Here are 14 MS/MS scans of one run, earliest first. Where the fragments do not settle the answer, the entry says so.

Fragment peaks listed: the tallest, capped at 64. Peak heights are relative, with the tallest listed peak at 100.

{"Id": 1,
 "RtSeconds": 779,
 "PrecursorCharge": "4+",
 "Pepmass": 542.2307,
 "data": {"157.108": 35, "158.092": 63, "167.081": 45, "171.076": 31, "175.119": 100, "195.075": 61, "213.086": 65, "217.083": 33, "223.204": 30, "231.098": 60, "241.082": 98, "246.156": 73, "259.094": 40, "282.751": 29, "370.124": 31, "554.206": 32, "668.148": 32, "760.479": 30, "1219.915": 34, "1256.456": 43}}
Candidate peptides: unassigned

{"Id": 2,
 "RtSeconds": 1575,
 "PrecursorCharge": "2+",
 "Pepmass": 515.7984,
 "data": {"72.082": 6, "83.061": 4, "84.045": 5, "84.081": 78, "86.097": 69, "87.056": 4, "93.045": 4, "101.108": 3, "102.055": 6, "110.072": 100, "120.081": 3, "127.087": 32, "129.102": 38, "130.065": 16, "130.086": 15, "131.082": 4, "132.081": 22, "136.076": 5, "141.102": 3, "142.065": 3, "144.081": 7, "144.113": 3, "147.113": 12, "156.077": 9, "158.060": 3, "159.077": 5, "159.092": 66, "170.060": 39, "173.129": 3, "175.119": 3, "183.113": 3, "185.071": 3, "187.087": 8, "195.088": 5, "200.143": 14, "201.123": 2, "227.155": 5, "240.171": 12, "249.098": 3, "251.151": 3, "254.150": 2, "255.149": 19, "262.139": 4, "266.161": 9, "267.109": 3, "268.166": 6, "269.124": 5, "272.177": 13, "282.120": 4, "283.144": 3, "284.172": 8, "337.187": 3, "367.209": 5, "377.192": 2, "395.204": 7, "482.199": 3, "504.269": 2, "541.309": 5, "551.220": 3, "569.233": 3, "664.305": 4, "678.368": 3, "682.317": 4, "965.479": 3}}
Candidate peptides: {"KLREEIDK": "possible"}
Peak assignments:
- 84.05: immonium E-H2O
- 84.08: immonium K-NH3
- 86.10: immonium L/I
- 101.11: a1
- 102.06: immonium E
- 129.10: y1-H2O
- 130.09: y1-NH3
- 147.11: y1
- 262.14: y2
- 395.20: y6^2+
- 504.27: y4

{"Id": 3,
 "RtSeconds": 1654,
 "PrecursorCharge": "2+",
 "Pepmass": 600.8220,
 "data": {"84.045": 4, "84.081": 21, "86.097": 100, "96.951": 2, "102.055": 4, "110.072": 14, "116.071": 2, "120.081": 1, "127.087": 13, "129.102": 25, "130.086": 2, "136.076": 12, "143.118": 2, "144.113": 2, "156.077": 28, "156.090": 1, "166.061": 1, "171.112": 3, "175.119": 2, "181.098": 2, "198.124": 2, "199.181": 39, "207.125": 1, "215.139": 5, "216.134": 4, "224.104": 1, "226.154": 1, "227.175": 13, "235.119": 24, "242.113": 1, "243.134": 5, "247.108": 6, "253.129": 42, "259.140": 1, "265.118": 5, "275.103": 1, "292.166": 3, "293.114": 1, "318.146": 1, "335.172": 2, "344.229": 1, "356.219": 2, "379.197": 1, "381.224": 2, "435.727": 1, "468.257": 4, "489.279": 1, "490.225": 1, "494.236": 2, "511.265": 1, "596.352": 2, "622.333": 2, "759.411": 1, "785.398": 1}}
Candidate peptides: unidentified

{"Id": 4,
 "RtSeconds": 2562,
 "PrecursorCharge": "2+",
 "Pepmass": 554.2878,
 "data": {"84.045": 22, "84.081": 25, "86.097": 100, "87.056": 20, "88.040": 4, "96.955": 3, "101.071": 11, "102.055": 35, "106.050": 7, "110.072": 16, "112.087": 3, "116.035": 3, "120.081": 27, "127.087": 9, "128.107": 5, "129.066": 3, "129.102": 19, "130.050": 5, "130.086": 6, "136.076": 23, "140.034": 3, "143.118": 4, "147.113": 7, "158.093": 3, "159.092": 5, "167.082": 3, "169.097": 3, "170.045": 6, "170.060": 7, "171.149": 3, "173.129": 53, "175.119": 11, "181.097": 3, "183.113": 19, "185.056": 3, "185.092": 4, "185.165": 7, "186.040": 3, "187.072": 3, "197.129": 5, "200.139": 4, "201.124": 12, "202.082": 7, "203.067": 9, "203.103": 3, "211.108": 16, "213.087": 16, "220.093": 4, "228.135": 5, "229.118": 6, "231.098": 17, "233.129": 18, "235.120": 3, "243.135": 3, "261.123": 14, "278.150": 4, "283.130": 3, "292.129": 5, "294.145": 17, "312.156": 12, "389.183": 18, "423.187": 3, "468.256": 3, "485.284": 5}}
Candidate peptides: not identified

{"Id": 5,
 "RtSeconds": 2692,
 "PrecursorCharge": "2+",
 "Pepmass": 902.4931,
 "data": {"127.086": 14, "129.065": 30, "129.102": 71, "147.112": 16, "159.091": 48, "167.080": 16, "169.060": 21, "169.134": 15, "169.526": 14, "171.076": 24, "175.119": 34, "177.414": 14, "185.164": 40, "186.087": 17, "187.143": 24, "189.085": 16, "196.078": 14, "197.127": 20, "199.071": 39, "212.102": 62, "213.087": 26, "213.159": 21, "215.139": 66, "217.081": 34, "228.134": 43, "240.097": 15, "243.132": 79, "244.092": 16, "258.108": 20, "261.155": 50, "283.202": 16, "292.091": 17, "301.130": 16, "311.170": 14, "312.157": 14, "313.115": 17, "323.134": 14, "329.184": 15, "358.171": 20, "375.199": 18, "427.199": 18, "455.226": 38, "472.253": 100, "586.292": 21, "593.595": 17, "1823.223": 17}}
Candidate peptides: not identified

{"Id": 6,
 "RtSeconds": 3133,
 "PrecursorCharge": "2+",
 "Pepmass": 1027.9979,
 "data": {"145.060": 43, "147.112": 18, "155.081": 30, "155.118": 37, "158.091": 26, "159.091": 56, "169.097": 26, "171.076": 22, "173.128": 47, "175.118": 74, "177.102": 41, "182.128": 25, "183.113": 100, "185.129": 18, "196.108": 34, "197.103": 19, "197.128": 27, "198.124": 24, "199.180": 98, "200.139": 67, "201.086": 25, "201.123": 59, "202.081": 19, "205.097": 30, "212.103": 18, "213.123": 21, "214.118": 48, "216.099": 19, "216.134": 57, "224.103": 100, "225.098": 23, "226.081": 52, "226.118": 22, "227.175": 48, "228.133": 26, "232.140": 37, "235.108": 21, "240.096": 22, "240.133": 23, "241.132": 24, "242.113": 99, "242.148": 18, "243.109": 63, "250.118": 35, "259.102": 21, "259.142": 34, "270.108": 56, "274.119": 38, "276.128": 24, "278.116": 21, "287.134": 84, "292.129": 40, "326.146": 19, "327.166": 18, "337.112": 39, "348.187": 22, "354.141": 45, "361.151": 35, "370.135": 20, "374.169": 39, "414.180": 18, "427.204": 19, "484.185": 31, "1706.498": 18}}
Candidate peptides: no peptide assigned

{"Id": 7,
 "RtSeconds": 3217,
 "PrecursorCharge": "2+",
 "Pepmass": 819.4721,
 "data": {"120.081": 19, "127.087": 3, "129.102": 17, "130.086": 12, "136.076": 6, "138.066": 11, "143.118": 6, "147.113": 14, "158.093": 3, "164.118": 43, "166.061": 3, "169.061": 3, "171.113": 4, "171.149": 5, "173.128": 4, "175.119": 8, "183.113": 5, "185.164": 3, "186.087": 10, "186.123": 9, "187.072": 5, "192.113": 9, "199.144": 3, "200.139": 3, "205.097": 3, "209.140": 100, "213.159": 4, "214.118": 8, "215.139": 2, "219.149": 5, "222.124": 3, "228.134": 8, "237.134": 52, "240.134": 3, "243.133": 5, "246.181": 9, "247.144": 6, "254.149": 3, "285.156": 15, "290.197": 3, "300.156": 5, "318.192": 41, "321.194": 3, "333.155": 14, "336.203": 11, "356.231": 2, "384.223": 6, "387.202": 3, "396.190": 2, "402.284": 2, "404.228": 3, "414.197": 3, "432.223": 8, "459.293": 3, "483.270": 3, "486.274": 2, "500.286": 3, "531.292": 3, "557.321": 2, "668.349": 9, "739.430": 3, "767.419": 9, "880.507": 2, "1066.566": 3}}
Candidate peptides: {"HVVFGQVIEGLNVVK": "confident"}
Peak assignments:
- 120.08: immonium F
- 129.10: y1-H2O
- 130.09: y1-NH3
- 143.12: internal-GL-CO
- 147.11: y1
- 158.09: internal-GQ-CO
- 169.06: internal-EG-H2O
- 171.11: internal-GL
- 171.15: internal-VV-CO
- 185.16: internal-VI-CO
- 186.09: internal-GQ
- 186.12: internal-NV-CO
- 187.07: internal-EG
- 199.14: internal-VV
- 200.14: internal-QV-CO
- 205.10: internal-FG
- 209.14: a2
- 213.16: internal-VI
- 214.12: internal-NV
- 215.14: internal-IE-CO
- 219.15: internal-VF-CO
- 228.13: internal-QV
- 237.13: b2
- 243.13: internal-IE
- 246.18: y2
- 247.14: internal-VF
- 285.16: internal-GQV
- 300.16: internal-IEG
- 318.19: b3-H2O
- 333.16: internal-FGQ
- 336.20: b3
- 384.22: internal-GLNV
- 414.20: internal-EGLN
- 432.22: internal-VFGQ
- 459.29: y4
- 483.27: b4
- 668.35: b6
- 767.42: b7
- 880.51: b8
- 1066.57: b10

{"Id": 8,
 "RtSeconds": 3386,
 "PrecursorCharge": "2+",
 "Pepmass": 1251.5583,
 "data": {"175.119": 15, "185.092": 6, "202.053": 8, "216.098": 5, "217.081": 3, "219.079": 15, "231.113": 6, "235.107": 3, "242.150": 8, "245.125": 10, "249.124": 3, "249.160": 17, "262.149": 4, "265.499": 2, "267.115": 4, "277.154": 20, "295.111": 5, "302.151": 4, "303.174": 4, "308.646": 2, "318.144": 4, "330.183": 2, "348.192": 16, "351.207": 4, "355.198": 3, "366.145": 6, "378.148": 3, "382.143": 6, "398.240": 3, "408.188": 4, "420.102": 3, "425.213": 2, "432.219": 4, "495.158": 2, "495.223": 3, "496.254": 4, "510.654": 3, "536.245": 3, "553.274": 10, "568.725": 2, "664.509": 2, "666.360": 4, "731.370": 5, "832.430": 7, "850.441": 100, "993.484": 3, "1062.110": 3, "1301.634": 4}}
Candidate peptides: {"IYAM[+15.9949]FTNTDESTFDPSIGAYSR": "probable"}
Peak assignments:
- 175.12: y1
- 185.09: internal-PS
- 216.10: internal-TN
- 217.08: internal-TD
- 219.08: internal-AM[+15.9949]
- 231.11: internal-FT-H2O
- 235.11: internal-YA
- 242.15: internal-IGA
- 245.13: y2-NH3
- 249.12: internal-FT
- 249.16: a2
- 262.15: y2
- 267.12: internal-M[+15.9949]F-CO
- 277.15: b2
- 295.11: internal-M[+15.9949]F
- 330.18: b3-H2O
- 348.19: b3
- 355.20: internal-PSIG
- 366.15: internal-AM[+15.9949]F
- 382.14: internal-YAM[+15.9949]
- 408.19: y3-NH3
- 425.21: y3
- 495.22: b4
- 496.25: y4
- 536.25: y5-NH3
- 553.27: y5
- 666.36: y6
- 832.43: y8-H2O
- 850.44: y8

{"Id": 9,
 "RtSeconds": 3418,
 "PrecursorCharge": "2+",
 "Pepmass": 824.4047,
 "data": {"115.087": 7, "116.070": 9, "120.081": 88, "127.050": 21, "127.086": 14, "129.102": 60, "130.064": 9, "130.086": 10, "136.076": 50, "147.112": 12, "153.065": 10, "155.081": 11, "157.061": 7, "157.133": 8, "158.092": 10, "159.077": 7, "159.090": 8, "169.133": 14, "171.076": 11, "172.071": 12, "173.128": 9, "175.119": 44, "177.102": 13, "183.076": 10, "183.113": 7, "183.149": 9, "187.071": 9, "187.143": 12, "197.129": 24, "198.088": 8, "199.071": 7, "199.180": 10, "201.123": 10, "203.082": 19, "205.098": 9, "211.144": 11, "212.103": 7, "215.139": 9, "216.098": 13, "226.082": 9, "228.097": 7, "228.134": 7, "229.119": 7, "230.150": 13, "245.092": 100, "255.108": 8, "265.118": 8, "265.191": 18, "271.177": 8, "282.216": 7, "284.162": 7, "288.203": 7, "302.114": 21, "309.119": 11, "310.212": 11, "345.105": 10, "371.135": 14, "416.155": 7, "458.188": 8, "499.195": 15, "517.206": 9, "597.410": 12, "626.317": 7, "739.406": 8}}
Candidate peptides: unknown

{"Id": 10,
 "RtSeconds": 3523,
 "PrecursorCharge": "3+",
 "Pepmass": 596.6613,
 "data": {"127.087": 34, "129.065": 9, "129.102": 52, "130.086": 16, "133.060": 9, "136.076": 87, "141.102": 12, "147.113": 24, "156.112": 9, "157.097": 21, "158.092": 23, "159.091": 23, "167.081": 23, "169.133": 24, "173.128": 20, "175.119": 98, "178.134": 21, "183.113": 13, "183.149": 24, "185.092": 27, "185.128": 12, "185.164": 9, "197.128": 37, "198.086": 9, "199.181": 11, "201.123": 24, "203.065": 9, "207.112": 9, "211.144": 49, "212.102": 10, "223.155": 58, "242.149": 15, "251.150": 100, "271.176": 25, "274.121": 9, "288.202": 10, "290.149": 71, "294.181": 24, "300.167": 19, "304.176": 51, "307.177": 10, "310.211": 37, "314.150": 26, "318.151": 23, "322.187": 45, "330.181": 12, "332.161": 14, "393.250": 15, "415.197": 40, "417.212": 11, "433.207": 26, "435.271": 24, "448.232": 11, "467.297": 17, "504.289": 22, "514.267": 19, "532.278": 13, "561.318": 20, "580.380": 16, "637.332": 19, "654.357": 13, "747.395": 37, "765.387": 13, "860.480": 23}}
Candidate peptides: {"HLALSDQVPSFTVVFK": "confident"}
Peak assignments:
- 129.10: y1-H2O
- 130.09: y1-NH3
- 147.11: y1
- 197.13: y3^2+
- 223.16: a2
- 251.15: b2
- 294.18: y2
- 304.18: b3-H2O
- 314.15: internal-PSF-H2O
- 322.19: b3
- 332.16: internal-PSF
- 393.25: y3
- 433.21: internal-PSFT
- 435.27: b4
- 504.29: b5-H2O
- 532.28: internal-PSFTV
- 637.33: b6
- 765.39: b7

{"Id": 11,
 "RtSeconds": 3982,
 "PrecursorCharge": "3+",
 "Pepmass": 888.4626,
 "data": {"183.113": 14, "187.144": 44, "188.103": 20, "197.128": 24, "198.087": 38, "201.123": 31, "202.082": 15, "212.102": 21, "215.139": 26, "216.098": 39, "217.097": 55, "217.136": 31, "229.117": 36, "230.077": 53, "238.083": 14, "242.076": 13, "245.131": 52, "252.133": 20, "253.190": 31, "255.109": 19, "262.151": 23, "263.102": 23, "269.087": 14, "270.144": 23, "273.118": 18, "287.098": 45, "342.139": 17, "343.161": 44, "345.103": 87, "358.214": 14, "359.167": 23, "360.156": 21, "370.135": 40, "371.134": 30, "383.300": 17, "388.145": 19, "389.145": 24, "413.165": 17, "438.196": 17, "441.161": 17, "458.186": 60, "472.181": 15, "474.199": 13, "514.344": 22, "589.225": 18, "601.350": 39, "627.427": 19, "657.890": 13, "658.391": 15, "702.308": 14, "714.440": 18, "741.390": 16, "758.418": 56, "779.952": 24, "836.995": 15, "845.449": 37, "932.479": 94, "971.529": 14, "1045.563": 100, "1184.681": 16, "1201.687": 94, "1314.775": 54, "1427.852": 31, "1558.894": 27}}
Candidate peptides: no confident match

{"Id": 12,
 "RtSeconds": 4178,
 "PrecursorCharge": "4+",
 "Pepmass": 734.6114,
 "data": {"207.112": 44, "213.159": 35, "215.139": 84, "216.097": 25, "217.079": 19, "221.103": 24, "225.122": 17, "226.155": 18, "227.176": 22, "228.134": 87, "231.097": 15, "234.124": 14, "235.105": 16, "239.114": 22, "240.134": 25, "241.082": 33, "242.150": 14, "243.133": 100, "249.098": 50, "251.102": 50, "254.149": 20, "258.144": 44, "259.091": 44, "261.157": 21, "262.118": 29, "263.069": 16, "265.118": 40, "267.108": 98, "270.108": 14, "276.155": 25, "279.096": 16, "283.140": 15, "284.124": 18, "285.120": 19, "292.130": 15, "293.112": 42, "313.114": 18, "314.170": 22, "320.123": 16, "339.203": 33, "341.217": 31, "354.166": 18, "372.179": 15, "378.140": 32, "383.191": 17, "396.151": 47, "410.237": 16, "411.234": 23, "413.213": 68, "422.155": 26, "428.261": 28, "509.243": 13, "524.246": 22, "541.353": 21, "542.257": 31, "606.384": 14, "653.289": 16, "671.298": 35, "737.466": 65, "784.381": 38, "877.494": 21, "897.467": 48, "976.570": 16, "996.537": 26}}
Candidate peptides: no confident match

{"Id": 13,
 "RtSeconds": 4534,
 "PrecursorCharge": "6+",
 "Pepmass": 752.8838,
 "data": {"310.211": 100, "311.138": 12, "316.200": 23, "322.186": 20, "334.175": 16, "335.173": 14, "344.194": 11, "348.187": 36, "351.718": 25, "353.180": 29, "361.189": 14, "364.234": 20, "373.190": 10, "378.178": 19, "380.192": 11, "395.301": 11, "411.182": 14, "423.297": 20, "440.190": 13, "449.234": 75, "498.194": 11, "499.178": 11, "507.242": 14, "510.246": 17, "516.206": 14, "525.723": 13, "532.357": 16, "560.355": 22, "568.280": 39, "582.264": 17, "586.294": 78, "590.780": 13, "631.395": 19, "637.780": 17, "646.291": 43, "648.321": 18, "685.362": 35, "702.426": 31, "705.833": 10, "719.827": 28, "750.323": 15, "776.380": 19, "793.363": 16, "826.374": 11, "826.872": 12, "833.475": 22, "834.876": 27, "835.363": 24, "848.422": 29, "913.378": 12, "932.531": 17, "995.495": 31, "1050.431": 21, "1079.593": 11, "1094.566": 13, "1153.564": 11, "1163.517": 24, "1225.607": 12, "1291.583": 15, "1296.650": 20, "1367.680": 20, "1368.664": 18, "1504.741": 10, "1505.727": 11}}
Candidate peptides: {"DGQNTPHYHLQFFTLEPNSVFLPVLLHAAMVFYVHTGSGK": "probable"}
Peak assignments:
- 310.21: internal-LPV
- 311.14: internal-FY
- 322.19: internal-LHA
- 334.18: y7-H2O^2+
- 348.19: y4
- 364.23: internal-LLH
- 373.19: internal-AAMV
- 411.18: internal-HAAM
- 423.30: internal-LPVL
- 449.23: y5
- 498.19: b5-H2O
- 499.18: b5-NH3
- 516.21: b5
- 525.72: b9^2+
- 560.36: internal-PVLLH
- 568.28: y6-H2O
- 582.26: b10^2+
- 586.29: y6
- 631.40: internal-PVLLHA
- 637.78: b11-NH3^2+
- 646.29: b11^2+
- 648.32: internal-PHYHL
- 685.36: y7
- 719.83: b12^2+
- 750.32: b7
- 776.38: internal-PHYHLQ
- 793.36: b13^2+
- 834.88: b14-H2O^2+
- 835.36: b14-NH3^2+
- 848.42: y8
- 913.38: b8
- 995.50: y9
- 1050.43: b9
- 1094.57: y10
- 1163.52: b10
- 1225.61: y11
- 1291.58: b11
- 1296.65: y12
- 1367.68: y13
- 1504.74: y14

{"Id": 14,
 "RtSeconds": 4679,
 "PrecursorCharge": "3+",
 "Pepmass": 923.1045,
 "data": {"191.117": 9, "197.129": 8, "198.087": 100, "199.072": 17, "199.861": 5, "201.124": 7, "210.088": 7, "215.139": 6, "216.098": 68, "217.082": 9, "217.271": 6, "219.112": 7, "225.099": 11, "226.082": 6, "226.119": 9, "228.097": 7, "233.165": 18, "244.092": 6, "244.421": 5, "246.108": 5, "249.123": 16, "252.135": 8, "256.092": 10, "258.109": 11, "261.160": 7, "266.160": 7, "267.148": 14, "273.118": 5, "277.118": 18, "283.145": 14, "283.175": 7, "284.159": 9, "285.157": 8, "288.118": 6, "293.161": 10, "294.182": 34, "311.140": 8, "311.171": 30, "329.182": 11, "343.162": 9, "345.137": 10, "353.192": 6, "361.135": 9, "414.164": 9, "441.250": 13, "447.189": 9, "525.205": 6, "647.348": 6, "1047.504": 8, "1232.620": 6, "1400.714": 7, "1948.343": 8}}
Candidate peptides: no confident match

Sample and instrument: The proteins had been digested by trypsin. Frag. method: HCD.